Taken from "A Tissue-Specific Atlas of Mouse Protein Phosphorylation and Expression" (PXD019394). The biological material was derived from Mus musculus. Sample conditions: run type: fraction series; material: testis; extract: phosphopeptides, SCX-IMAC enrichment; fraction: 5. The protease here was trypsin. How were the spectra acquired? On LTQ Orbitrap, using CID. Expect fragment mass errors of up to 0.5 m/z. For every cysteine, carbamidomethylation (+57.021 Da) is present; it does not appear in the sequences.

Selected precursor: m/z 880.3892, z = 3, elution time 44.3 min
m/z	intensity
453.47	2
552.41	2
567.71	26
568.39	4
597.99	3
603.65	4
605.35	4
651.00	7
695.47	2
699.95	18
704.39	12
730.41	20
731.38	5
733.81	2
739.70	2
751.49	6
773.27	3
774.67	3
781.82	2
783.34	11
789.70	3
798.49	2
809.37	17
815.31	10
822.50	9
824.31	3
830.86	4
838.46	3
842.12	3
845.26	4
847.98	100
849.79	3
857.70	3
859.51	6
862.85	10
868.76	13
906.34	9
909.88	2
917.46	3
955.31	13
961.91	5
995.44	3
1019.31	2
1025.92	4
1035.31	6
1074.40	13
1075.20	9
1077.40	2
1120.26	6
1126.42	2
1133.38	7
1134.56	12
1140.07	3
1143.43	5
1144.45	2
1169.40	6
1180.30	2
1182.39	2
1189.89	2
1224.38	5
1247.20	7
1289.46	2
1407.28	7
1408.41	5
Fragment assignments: [(730.41, "y6"), (1134.56, "y10"), (567.71, "y10 2+"), (699.95, "y12 2+ +PS[Phospho]"), (783.34, "y13 2+ +S[Phospho]"), (822.50, "y21 3+"), (859.51, "b8"), (1074.40, "b10 +SQ"), (1247.20, "b22 2+"), (651.00, "y12-H3PO4 2+"), (798.49, "y14-H3PO4 2+"), (1120.26, "y20-H3PO4 2+"), (704.39, "b13-H3PO4 2+"), (849.79, "b16-H3PO4 2+"), (906.34, "b17-H3PO4 2+ or y16-H3PO4 2+"), (847.98, "precursor-H3PO4 3+"), (1075.20, "b10 M+1")]
Top hit: SSQGLEEKSQS[Phospho]PS[Phospho]PPPLPEDLEK, 95%
Modifications: phosphorylation on S11 and phosphorylation on S13
Molecular formula: C106H173N27O47P2
Mass error: +0.2 ppm
Bonds covered: 7 of 22
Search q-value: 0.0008
Protein match: MKIAA0670 protein (Acin1, Q80TU6)
Protein positions: 319-341
Measured neutral mass: 2638.146 Da
Stretches of unproven order: Q3-K8, S9-Q10, P12-S13, P14-L17, P18-E22